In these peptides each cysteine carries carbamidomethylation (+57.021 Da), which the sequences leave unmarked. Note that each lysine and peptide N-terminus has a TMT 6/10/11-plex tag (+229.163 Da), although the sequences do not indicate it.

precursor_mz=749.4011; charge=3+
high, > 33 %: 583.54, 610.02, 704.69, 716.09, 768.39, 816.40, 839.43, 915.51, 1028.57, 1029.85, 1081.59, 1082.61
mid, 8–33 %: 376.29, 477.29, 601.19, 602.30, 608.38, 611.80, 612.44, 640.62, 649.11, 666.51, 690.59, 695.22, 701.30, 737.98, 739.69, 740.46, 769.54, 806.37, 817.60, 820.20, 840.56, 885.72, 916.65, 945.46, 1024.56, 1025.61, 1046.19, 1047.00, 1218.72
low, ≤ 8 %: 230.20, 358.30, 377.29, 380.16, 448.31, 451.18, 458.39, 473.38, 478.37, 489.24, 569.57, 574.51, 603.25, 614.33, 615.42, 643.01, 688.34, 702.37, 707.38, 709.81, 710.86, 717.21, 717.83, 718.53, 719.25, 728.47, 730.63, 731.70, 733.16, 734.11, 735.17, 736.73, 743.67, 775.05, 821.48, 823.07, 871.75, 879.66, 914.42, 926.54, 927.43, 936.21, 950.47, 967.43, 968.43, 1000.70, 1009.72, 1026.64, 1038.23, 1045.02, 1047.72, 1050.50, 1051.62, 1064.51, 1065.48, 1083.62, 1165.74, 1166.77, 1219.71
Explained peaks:
y1 +K: 376.29
y2 +T: 477.29
y3 +M: 608.38
y4 +C: 768.39
y5 +A: 839.43
y6 +Q: 967.43
y7 +G: 1024.56
y8 +G: 1081.59
y9 +H: 1218.72
y9(2+): 610.02
y10(2+) +I: 666.51
y11(2+) +V: 716.09
y13(2+) +VD: 823.07
y15(2+) +MI: 945.46
b2 +QM: 489.24
b3 +I: 602.30
b4 +V: 701.30
b5 +D: 816.40
b6 +V: 915.51
b7 +I: 1028.57
b8 +H: 1165.74
b8(2+): 583.54
b9(2+) +G: 611.80
b10(2+) +G: 640.62
b11(2+) +Q: 704.69
b13(2+) +AC: 820.20
b14(2+) +M: 885.72
y6-17: 950.47
y1 iso1: 377.29
y2 iso1: 478.37
b3 iso1: 603.25
b4 iso1: 702.37
y4 iso1: 769.54
y5 iso1: 840.56
b6 iso1: 916.65
y6 iso1: 968.43
y7 iso1: 1025.61
y8 iso1: 1082.61
b8 iso1: 1166.77
y9 iso1: 1219.71
Top candidate: QMIVDVIHGGQACMTK
Confidence: 99%
PTMs: only the fixed ones
Taxon: Paratrimastix pyriformis
Precursor neutral mass: 2245.181 Da
Residues the ladder does not order: none

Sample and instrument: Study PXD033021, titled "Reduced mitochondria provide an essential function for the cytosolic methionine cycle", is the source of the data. Organism of origin: Paratrimastix pyriformis. The peptides come from proteins digested with trypsin. Instrument: Orbitrap Fusion, CID. Fragments were measured at unit resolution, so match them within 0.5 m/z.